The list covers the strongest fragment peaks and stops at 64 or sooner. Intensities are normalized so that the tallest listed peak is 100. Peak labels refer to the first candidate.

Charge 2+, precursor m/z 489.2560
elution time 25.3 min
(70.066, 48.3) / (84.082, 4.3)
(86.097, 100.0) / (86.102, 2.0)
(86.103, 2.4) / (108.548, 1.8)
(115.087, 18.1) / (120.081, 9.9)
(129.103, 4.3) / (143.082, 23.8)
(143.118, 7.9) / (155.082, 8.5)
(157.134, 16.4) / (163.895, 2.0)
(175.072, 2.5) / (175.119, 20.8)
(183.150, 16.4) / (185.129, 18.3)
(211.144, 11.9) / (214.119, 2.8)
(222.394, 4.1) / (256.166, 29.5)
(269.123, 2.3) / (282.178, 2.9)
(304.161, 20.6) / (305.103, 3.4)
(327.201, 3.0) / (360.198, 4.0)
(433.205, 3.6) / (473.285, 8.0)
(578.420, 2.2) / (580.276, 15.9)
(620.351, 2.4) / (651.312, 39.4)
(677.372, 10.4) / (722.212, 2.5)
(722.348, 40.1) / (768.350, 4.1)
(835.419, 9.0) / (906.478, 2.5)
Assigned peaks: 86.097: immonium L/I; 115.087: a2; 120.081: immonium F; 143.082: b2; 157.134: int(AL-CO); 175.119: y1; 185.129: int(AL); 256.166: b3; 304.161: y2; 327.201: b4; 433.205: y3; 580.276: y4; 651.312: y5; 722.348: y6; 835.419: y7; 906.478: y8
Likeliest peptide: AALAAFEER 0.99
Mods: none | Chemical formula: C43H68N12O14 | Monoisotopic mass: 976.4978 Da | Precursor error: -0.4 ppm | Matched intensity: 70% | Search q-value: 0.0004 | Source protein: DUF1014 domain protein (SMACR_00884, A0A8S8ZRQ0) | Protein positions: 149-157 | Protein's organism: Sordaria macrospora | Order not fixed by the main ion series: none

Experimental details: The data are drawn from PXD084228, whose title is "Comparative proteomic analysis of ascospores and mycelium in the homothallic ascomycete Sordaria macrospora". The biological material was derived from Sordaria macrospora. Experimental condition: genotype: wild type; medium: SWG medium. The digesting enzyme was trypsin. Fragment spectra were generated by HCD and measured on Q Exactive HF.